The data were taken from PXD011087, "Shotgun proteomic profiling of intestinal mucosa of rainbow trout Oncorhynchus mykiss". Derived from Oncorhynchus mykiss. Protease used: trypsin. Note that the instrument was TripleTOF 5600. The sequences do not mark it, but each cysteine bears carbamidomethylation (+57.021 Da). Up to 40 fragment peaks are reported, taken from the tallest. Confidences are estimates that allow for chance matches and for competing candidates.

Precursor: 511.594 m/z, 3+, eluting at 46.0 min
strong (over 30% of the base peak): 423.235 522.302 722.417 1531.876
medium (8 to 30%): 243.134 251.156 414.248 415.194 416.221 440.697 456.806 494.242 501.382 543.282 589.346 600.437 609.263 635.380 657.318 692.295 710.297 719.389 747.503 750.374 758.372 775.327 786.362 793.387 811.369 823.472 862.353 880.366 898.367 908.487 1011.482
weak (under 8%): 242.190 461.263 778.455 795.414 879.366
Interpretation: HLNEDTTSLVFTR, 99%
Mods: none; Calculated mass: 1531.7631 Da; Matched intensity: 54%; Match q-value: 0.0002; Order taken from the database: H1-E4, F11-R13
Ions assigned: y3+ (423.235) | y4+ (522.302) | y5+ (635.380) | y6+ (722.417) | y7+ (823.472) | b4+ (494.242) | b5+ (609.263) | b6+ (710.297) | b7+ (811.369) | b9+ (1011.482) | b6-H2O+ (692.295) | b8-H2O+ (880.366) | b8-H2O++ (440.697)